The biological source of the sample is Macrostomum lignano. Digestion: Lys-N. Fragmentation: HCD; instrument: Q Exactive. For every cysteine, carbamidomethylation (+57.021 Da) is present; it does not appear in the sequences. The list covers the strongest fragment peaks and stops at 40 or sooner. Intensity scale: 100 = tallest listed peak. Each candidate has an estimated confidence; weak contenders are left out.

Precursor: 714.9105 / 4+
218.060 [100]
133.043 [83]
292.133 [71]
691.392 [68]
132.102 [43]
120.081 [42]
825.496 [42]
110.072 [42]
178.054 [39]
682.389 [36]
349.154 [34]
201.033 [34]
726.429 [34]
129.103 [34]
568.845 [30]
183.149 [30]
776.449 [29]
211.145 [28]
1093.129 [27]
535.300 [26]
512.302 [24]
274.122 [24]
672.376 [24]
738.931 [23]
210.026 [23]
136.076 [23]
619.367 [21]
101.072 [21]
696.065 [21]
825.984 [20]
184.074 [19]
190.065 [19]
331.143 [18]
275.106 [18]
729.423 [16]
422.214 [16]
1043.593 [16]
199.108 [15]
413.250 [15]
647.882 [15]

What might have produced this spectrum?
* KVRQVDVPTLTGSIGVLANHVPLLGCL (99%)

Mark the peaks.
101.07 imm Q
110.07 imm H
132.10 y1
133.04 imm C(cam)
190.07 internal GC-CO
199.11 internal PT
211.15 b2-NH3
218.06 internal GC
274.12 y2-H2O
292.13 y2
331.14 y3-H2O
349.15 y3
413.25 b7²⁺
422.21 internal ANHV
512.30 b9²⁺
568.85 b10²⁺
619.37 b11²⁺
647.88 b12²⁺
672.38 y6
682.39 b13-H2O²⁺
691.39 b13²⁺
696.07 b20³⁺
726.43 b6
738.93 b14-H2O²⁺
776.45 b15²⁺
825.50 b7
825.98 b16²⁺
1043.59 b20²⁺
1093.13 b21²⁺

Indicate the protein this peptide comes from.
F-ATPase delta subunit (BOX15_Mlig029582g4, A0A267ERI7), residues 271 to 297 (shared; other genes: 1).

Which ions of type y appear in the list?
y1, y2, y3 and y6.

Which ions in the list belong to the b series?
b6, b7, b9, b10, b11, b12, b13, b15, b16, b20 and b21.

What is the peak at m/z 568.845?
It is b10²⁺ at m/z 568.845: the first 10 residues (KVRQVDVPTL), charge 2+.